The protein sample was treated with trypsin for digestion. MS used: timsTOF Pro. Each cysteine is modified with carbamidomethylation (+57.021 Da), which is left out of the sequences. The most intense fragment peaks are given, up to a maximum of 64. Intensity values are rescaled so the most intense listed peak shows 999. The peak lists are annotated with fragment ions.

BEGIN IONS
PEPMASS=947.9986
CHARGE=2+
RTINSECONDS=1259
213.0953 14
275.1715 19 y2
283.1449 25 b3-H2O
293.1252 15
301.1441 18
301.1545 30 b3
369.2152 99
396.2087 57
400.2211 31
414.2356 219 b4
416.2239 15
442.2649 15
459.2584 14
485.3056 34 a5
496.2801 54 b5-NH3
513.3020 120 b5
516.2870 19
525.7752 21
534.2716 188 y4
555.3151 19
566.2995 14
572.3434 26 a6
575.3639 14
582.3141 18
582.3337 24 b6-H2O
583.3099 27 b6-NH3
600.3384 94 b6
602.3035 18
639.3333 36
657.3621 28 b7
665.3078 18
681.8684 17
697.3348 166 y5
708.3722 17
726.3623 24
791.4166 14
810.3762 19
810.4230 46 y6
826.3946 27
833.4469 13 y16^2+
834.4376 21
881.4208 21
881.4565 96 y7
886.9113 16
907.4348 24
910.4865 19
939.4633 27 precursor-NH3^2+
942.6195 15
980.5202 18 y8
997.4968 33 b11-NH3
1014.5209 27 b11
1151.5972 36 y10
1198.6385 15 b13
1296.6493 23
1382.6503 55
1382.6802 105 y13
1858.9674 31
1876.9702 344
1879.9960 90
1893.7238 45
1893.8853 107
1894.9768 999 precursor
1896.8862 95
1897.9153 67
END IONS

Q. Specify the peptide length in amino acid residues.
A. Length: 18 residues.

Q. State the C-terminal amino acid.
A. Lysine, written K.

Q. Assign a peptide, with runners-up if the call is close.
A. QTAIVSGSGNVALYCVQK (99%)

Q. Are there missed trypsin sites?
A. No site was missed.

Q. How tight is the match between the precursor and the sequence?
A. The calculated value is m/z 947.9882, and the resulting error is +11.0 ppm.

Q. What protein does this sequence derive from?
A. Glutamate dehydrogenase (PBANKA_1026200, A0A509AN28), residues 253 to 270.

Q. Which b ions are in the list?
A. b3, b4, b5, b6, b7, b11 and b13.